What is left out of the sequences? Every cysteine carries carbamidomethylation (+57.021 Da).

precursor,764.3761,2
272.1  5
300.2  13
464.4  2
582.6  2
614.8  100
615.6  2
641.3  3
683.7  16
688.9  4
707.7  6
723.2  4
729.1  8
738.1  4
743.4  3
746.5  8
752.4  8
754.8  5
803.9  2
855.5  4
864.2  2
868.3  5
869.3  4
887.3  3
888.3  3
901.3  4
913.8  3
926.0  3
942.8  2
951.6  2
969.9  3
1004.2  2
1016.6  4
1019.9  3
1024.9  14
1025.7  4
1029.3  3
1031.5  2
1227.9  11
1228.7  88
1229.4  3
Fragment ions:
1016.6: y8
1228.7: y10
614.8: y10²⁺
300.2: b2
641.3: b5-H2O
272.1: a2
746.5: a6
Sequence: LWPDFDEDELIK(+8)
Assignment confidence: fairly confident
PTMs: a heavy SILAC label on K12
Calculated mass: 1526.7384 Da
Share of listed intensity explained: 61%
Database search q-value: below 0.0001
Protein match: Isoprenyl transferase (uppS, P60476)

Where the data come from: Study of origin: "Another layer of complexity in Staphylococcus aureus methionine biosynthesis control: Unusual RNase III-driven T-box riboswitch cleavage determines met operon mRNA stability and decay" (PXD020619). The sample was taken from Staphylococcus aureus subsp. aureus str. Newman. Cleavage enzyme: trypsin. The fragment scans are low resolution (about ±0.5 m/z).